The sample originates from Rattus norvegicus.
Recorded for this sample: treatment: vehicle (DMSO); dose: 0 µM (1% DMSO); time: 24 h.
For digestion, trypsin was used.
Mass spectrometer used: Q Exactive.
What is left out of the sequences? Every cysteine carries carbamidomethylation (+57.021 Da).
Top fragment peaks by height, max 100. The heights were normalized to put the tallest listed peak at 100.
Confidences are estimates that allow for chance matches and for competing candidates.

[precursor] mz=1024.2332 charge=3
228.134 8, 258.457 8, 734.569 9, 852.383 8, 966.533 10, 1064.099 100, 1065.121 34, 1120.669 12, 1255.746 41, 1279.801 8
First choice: VALNDGNFIPVLGFGTTVPEKVAKDEVIK
Confidence in the match: 60%
Measured neutral mass: 3069.678 Da
Peak annotations: [(1064.099, "y20^2+"), (1255.746, "y11"), (1120.669, "y21^2+"), (228.134, "internal-LN")]